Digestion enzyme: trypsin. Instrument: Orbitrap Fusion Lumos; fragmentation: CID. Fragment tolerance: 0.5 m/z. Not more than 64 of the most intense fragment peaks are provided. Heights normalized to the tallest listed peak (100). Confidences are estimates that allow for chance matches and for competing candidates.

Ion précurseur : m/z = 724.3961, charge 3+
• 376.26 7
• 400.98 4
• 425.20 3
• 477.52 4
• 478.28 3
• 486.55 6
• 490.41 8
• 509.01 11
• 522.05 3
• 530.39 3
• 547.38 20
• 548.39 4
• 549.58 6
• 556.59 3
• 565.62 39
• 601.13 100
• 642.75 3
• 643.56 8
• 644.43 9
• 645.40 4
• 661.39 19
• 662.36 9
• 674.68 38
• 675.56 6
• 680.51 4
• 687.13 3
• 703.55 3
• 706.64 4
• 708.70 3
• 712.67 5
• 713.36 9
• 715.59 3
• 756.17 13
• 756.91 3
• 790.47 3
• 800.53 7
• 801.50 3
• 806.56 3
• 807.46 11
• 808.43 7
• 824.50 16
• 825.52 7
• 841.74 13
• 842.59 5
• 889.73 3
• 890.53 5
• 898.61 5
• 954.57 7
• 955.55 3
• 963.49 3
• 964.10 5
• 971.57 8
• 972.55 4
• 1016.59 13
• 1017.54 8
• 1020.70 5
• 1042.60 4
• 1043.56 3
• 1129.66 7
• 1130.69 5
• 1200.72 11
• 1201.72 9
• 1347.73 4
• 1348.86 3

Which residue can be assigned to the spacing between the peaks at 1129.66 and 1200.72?
Subtraction gives 71.06, which matches the residue mass of alanine (A) (71.04).

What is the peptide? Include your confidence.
{"(tmt)-LITNSEEIAFYNGNK(tmt)": "near certain"}

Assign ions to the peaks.
y1 = 376.26, y2 = 490.41, b7++ = 509.01, y7++ = 522.05, y3-NH3 = 530.39, y3 = 547.38, y3 13C = 548.39, b8++ = 565.62, b9++ = 601.13, y4-NH3 = 644.43, y4-NH3 13C = 645.40, y4 = 661.39, y4 13C = 662.36, b10++ = 674.68, b11++ = 756.17, y5-H2O = 806.56, y5-NH3 = 807.46, y5-NH3 13C = 808.43, y5 = 824.50, y5 13C = 825.52, b13++ = 841.74, b14++ = 898.61, y6-NH3 = 954.57, y6-NH3 13C = 955.55, y6 = 971.57, y6 13C = 972.55, b7 = 1016.59, b7 13C = 1017.54, y7 = 1042.60, y7 13C = 1043.56, b8 = 1129.66, b8 13C = 1130.69, b9 = 1200.72, b9 13C = 1201.72, b10 = 1347.73, b10 13C = 1348.86

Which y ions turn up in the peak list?
y1, y2, y3, y4, y5, y6 and y7.

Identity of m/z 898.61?
What appears at m/z 898.61 is b14++, namely the first 14 residues (LITNSEEIAFYNGN), charge 2+.

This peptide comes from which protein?
ATP-binding cassette sub-family D member 3 (Abcd3, P55096), residues 272 to 286.

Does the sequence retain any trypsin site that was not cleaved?
Zero missed sites.